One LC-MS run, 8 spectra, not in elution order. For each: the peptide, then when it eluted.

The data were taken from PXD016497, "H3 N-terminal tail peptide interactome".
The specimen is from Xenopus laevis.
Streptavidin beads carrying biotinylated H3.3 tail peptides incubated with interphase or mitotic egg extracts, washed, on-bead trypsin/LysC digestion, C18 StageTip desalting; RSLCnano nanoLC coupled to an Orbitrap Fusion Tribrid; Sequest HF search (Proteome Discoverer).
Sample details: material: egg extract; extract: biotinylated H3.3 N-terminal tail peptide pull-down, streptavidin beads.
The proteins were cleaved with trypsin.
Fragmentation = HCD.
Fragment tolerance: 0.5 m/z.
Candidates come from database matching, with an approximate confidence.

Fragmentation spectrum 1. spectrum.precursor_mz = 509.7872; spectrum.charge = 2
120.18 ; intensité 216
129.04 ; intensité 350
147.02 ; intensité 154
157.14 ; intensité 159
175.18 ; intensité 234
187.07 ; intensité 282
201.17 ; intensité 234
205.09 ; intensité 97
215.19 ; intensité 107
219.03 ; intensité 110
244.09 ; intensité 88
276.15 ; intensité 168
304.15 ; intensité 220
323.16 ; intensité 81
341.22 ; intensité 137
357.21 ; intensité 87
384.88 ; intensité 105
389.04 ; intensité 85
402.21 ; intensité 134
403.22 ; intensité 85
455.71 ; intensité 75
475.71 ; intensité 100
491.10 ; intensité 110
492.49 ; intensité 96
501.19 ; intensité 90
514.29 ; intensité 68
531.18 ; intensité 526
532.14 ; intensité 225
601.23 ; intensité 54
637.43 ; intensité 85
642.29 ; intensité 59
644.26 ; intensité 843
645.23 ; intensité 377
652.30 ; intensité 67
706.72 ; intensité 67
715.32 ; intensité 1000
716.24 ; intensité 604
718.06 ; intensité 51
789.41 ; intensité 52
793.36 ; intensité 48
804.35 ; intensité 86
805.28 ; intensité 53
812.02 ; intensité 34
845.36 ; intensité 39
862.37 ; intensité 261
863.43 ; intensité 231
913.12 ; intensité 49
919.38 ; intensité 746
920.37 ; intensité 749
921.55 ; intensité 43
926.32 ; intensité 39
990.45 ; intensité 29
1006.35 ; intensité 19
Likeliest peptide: VGFALENIR, almost certain
Assignments: 129.04 a2; 157.14 b2; 175.18 y1; 276.15 a3; 304.15 b3; 357.21 b4-H2O; 402.21 y3; 514.29 y4-NH3; 531.18 y4; 532.14 y4 iso1; 644.26 y5; 645.23 y5 iso1; 715.32 y6; 716.24 y6 iso1; 845.36 y7-NH3; 862.37 y7; 919.38 y8
Retention time: 56.7 min

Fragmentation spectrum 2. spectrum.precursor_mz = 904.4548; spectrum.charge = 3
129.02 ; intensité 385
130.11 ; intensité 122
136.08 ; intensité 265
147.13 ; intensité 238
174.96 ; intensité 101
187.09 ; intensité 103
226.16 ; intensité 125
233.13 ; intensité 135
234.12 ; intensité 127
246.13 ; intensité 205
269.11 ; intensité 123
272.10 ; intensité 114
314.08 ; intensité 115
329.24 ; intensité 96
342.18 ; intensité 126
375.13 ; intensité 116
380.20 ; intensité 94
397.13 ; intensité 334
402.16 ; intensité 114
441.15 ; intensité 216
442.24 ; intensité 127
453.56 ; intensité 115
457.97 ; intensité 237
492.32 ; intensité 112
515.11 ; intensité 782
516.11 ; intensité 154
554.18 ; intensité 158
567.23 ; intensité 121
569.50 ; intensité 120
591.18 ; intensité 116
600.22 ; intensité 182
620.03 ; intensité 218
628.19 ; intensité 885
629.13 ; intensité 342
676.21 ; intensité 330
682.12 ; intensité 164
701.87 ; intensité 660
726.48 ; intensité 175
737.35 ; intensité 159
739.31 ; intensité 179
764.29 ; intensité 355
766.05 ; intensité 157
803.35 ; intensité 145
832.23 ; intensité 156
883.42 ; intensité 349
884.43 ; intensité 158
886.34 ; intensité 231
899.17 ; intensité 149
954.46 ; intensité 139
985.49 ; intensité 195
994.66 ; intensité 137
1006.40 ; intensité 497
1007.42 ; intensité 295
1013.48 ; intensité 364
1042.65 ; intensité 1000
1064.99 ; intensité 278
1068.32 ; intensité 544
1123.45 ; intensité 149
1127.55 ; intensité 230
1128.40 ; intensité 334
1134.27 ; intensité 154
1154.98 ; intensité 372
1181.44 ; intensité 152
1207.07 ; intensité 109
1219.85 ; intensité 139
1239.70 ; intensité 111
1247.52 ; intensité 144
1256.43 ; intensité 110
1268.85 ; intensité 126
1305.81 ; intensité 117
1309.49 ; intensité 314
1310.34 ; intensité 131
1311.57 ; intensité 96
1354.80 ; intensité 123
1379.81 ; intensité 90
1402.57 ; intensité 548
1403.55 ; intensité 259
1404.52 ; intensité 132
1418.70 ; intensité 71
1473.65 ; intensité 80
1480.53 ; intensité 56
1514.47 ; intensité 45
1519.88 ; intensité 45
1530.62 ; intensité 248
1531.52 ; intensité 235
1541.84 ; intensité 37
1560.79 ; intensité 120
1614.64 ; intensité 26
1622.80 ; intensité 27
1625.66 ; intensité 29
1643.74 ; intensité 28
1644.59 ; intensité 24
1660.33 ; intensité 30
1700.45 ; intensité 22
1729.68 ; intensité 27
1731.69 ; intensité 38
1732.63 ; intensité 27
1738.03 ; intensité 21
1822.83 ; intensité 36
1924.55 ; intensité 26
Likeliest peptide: [+42.0106]-MFHGIPASANIGAPGNKPELYEEVK, almost certain
Assignments: 129.02 y1-H2O; 136.08 immonium Y; 147.13 y1; 246.13 y2; 375.13 y3; 457.97 b3; 515.11 b4; 516.11 b4 iso1; 569.50 b17+++; 591.18 b11++; 600.22 a5; 620.03 b12++; 628.19 b5; 629.13 b5 iso1; 701.87 y12++; 737.35 y13++; 766.05 y14++; 883.42 b8; 884.43 b8 iso1; 954.46 b9; 1006.40 y8; 1007.42 y8 iso1; 1042.65 y20++; 1068.32 b10; 1127.55 y22++; 1181.44 b11; 1309.49 b13; 1310.34 b13 iso1; 1402.57 y12; 1403.55 y12 iso1; 1473.65 y13; 1530.62 y14; 1531.52 y14 iso1; 1625.66 y15-H2O; 1643.74 y15; 1644.59 y15 iso1
Retention time: 79.2 min

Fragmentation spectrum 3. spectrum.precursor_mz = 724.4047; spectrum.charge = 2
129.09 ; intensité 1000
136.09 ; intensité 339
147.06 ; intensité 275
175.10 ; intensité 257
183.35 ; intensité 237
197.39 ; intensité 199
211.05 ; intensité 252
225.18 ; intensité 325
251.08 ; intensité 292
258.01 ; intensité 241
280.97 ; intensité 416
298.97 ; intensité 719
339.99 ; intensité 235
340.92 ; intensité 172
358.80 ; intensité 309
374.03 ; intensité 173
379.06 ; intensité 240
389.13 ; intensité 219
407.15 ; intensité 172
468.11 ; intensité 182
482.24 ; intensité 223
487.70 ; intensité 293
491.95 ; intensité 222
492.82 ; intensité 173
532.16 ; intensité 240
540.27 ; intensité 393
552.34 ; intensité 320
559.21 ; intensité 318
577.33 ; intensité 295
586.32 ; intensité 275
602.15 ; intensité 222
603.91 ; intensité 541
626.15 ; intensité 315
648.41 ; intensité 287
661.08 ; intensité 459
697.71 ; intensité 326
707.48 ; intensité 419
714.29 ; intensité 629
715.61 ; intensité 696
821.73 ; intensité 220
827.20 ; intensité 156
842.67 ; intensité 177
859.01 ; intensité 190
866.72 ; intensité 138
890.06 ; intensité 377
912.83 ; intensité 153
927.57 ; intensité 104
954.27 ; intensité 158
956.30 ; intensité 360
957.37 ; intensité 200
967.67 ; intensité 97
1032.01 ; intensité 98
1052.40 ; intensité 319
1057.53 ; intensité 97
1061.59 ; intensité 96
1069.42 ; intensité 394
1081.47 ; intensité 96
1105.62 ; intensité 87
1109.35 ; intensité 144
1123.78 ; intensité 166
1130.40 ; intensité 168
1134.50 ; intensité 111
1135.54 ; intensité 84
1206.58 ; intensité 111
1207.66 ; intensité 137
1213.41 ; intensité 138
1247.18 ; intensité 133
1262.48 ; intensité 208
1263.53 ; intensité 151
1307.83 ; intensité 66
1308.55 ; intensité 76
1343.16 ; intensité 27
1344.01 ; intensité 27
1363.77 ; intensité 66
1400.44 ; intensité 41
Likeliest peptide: KIHIELPNEQAR, almost certain
Assignments: 175.10 y1; 225.18 b2-NH3; 374.03 y3; 379.06 b3; 603.91 y10++; 714.29 y6; 715.61 prec-H2O++; 827.20 y7; 927.57 b8-H2O; 956.30 y8; 957.37 y8 iso1; 1057.53 b9-NH3; 1069.42 y9; 1206.58 y10
Retention time: 24.1 min

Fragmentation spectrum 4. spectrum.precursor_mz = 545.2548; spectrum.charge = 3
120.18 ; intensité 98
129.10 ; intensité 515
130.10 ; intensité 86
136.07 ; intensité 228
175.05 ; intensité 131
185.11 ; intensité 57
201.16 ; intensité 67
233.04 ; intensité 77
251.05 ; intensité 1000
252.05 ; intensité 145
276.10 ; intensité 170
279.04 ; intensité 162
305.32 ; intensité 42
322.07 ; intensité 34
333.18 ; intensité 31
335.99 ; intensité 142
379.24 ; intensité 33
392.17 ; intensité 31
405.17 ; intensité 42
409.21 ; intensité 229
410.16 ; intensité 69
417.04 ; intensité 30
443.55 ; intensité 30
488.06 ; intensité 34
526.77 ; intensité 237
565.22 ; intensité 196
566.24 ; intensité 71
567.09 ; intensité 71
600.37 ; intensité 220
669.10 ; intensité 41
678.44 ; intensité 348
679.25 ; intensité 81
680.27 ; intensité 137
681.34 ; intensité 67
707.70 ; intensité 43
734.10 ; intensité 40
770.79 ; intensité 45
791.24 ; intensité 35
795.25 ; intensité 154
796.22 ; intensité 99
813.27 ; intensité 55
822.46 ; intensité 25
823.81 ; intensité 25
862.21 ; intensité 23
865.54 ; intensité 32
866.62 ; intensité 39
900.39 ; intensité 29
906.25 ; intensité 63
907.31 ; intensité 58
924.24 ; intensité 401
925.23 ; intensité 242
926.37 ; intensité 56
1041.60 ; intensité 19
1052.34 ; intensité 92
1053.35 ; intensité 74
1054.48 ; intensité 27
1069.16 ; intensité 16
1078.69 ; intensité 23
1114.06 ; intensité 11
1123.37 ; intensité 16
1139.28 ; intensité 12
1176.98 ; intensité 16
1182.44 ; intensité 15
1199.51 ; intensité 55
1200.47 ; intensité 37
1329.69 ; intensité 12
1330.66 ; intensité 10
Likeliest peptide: DYGVFKEDDGVSFR, almost certain
Assignments: 120.18 immonium F; 136.07 immonium Y; 175.05 y1; 251.05 a2; 279.04 b2; 322.07 y2; 335.99 b3; 392.17 y3-NH3; 409.21 y3; 410.16 y3 iso1; 417.04 b4-H2O; 526.77 y9++; 565.22 y5; 566.24 y5 iso1; 600.37 y10++; 678.44 y12++; 680.27 y6; 681.34 y6 iso1; 795.25 y7; 796.22 y7 iso1; 924.24 y8; 925.23 y8 iso1; 1052.34 y9; 1053.35 y9 iso1; 1199.51 y10; 1200.47 y10 iso1
Retention time: 61.0 min

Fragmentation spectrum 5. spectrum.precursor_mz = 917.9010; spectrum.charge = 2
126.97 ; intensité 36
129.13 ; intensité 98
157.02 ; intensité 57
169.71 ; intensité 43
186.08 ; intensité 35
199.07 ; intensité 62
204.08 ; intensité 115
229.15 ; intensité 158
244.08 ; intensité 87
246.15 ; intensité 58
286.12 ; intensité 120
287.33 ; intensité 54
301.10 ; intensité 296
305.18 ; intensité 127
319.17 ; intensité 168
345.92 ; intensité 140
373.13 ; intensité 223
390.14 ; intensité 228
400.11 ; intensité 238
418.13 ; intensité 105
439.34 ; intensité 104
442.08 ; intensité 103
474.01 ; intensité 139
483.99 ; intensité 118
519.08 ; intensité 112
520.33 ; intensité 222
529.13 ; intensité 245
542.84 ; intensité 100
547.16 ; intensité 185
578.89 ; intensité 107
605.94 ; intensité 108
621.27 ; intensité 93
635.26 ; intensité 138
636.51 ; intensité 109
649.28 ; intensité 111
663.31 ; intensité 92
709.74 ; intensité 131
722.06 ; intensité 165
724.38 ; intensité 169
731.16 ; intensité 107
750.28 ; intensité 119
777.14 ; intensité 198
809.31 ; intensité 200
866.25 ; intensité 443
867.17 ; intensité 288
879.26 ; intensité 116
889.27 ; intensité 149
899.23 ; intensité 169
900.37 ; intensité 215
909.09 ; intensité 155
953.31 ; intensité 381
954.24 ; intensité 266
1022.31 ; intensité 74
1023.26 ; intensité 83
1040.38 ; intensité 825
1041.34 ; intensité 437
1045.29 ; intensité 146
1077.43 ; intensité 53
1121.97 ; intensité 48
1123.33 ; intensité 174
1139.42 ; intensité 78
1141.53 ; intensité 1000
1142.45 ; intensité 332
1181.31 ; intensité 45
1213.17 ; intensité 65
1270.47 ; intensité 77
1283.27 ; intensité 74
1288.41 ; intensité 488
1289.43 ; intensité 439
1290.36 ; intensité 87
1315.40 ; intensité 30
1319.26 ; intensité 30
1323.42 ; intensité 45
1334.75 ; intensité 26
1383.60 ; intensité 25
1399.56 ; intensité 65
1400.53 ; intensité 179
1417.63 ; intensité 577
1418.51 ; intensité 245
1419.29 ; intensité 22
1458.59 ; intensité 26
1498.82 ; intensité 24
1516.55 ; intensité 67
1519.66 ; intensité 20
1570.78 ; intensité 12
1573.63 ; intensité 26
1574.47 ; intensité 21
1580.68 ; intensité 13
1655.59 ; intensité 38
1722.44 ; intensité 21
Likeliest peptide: SSSGVEFTSSGSSNTDTGK, almost certain
Assignments: 129.13 y1-H2O; 157.02 b2-H2O; 186.08 y2-H2O; 204.08 y2; 244.08 b3-H2O; 301.10 b4-H2O; 305.18 y3; 319.17 b4; 390.14 a5; 400.11 b5-H2O; 418.13 b5; 519.08 a6; 529.13 b6-H2O; 547.16 b6; 635.26 y6; 722.06 y7; 777.14 b8-H2O; 809.31 y8; 866.25 y9; 867.17 y9 iso1; 909.09 prec-H2O++; 953.31 y10; 954.24 y10 iso1; 1022.31 y11-H2O; 1023.26 y11-NH3; 1040.38 y11; 1041.34 y11 iso1; 1123.33 y12-H2O; 1141.53 y12; 1142.45 y12 iso1; 1270.47 y13-H2O; 1288.41 y13; 1289.43 y13 iso1; 1399.56 y14-H2O; 1400.53 y14-NH3; 1417.63 y14; 1418.51 y14 iso1; 1516.55 y15; 1573.63 y16; 1574.47 y16 iso1
Retention time: 20.0 min

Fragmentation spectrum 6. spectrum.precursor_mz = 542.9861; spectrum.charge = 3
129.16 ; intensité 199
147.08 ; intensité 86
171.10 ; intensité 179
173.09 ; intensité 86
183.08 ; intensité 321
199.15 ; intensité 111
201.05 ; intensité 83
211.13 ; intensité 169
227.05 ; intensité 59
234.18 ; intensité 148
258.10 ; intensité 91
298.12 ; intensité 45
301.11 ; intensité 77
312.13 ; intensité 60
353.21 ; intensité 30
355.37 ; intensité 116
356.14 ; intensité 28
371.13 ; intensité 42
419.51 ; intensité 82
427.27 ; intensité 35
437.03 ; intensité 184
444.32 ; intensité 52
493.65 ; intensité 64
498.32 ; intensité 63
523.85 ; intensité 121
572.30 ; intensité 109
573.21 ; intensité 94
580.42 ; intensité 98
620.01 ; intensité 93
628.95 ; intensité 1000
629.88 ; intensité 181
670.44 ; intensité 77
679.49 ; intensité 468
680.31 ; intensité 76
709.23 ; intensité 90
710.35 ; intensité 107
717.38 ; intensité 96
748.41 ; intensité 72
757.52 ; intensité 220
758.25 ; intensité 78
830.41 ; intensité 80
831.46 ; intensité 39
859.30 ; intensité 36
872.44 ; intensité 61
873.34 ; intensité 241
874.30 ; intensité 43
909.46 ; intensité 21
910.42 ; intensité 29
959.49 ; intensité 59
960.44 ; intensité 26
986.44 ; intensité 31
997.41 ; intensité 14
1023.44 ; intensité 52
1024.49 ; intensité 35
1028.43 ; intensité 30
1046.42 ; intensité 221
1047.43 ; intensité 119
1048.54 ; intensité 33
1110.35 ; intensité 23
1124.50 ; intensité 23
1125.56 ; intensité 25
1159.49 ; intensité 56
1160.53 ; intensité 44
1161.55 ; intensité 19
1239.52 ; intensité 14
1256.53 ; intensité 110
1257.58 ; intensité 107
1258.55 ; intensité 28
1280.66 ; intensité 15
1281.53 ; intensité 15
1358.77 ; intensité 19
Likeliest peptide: LGVTPLSELKQNISK, almost certain
Assignments: 129.16 y1-H2O; 147.08 y1; 171.10 b2; 234.18 y2; 353.21 b4-H2O; 371.13 b4; 523.85 y9++; 572.30 y5-NH3; 580.42 y10++; 620.01 y11-H2O++; 628.95 y11++; 670.44 y12-H2O++; 679.49 y12++; 717.38 y6; 748.41 y14-H2O++; 757.52 y14++; 830.41 y7; 831.46 y7 iso1; 910.42 b9; 959.49 y8; 960.44 y8 iso1; 1046.42 y9; 1047.43 y9 iso1; 1159.49 y10; 1160.53 y10 iso1; 1256.53 y11; 1257.58 y11 iso1; 1280.66 b12; 1281.53 b12 iso1
Retention time: 54.0 min

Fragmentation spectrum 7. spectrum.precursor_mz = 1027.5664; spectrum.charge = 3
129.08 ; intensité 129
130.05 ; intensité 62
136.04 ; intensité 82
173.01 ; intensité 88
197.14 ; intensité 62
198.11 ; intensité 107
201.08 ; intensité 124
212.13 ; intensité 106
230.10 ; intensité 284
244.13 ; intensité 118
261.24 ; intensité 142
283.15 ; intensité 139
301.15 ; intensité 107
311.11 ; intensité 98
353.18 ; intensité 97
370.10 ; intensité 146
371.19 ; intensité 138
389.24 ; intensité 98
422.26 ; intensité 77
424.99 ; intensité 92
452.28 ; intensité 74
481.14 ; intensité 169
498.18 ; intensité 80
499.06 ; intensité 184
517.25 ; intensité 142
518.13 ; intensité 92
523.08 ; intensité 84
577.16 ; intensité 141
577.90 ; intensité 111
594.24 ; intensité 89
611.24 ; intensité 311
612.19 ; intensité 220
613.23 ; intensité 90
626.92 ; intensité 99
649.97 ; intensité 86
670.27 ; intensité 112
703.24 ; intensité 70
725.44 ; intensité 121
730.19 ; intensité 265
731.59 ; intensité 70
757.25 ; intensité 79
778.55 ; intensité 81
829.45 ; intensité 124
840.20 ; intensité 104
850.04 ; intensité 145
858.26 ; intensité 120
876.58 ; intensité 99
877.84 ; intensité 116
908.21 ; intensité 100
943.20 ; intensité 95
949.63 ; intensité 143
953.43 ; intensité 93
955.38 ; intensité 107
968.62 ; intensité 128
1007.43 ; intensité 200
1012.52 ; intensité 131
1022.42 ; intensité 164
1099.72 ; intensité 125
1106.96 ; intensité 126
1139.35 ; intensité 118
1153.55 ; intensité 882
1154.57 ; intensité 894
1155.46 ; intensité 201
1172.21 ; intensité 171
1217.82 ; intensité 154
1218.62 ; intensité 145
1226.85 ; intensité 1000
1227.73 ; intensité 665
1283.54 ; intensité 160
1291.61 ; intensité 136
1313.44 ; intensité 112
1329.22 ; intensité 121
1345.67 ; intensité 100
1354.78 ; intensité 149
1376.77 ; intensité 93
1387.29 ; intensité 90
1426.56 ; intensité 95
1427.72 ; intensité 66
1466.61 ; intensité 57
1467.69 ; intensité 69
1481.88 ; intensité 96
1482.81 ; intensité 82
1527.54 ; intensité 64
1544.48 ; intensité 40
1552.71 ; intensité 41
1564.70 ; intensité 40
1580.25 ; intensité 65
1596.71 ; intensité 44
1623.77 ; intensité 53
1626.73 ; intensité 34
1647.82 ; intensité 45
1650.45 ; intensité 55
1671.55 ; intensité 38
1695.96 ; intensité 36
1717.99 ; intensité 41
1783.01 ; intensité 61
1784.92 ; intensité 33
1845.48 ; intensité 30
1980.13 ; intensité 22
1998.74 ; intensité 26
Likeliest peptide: QTASQIPAASLTESTLQTVPQVVNVKELK, almost certain
Assignments: 129.08 y1-H2O; 212.13 b2-H2O; 230.10 b2; 283.15 b3-H2O; 301.15 b3; 370.10 b4-H2O; 389.24 y3; 498.18 b5-H2O; 499.06 b5-NH3 or y4-H2O; 517.25 y4; 611.24 b6-H2O; 626.92 y11++; 649.97 b13++; 730.19 y6; 829.45 y7; 955.38 b10; 1007.43 y18++; 1106.96 y20++; 1153.55 y10; 1217.82 y23-H2O++; 1226.85 y23++; 1283.54 y24++; 1426.56 y27++; 1481.88 y13; 1482.81 y13 iso1; 1695.96 y15; 1783.01 y16
Retention time: 91.4 min

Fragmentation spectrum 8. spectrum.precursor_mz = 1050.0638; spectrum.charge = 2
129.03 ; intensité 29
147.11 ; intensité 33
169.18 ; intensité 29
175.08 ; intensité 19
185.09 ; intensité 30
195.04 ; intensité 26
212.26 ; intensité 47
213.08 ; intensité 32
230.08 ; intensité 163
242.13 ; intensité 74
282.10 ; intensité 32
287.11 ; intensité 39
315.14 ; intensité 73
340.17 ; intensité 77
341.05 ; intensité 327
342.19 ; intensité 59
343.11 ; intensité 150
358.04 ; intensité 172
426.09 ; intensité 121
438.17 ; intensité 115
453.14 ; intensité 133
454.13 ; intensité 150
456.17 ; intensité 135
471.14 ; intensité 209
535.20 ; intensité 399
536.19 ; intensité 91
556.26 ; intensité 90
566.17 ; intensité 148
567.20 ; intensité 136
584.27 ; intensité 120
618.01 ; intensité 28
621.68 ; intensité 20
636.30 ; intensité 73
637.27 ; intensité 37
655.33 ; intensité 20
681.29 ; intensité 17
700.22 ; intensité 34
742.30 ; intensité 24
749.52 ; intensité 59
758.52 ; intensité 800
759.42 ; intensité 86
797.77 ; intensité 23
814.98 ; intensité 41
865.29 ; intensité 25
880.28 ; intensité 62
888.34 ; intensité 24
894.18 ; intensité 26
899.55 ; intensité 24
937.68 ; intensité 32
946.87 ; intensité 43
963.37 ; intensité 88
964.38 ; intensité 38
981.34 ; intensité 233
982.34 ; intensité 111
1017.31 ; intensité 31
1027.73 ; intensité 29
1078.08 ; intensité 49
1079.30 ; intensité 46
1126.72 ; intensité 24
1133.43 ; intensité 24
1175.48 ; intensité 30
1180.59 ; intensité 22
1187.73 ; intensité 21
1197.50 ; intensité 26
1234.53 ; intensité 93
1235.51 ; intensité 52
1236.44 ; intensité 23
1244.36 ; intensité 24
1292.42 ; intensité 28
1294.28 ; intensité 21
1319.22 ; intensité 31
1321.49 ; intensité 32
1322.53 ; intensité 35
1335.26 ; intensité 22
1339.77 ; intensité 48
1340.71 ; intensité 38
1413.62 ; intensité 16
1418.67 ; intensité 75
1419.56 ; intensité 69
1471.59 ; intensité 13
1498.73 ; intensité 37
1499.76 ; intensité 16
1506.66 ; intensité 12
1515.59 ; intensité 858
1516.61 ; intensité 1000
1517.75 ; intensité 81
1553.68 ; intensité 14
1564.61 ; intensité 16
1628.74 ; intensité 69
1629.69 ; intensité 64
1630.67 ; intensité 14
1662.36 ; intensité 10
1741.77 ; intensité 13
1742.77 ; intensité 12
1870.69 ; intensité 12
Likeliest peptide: QTGAILPPSPQMEITPPPPK, almost certain
Assignments: 129.03 y1-H2O; 147.11 y1; 230.08 b2; 287.11 b3; 340.17 b4-H2O; 341.05 y3 or b4-NH3; 358.04 b4; 438.17 y4; 453.14 b5-H2O; 454.13 b5-NH3; 471.14 b5; 535.20 y5; 536.19 y5 iso1; 556.26 a6; 566.17 b6-H2O; 584.27 b6; 636.30 y6; 637.27 y6 iso1; 681.29 b7; 758.52 y14++; 814.98 y15++; 865.29 b9; 1234.53 y11; 1235.51 y11 iso1; 1321.49 y12; 1322.53 a13; 1418.67 y13; 1419.56 y13 iso1; 1498.73 y14-NH3; 1499.76 y14-NH3 iso1; 1515.59 y14; 1516.61 y14 iso1; 1564.61 b15; 1628.74 y15; 1629.69 y15 iso1
Retention time: 77.0 min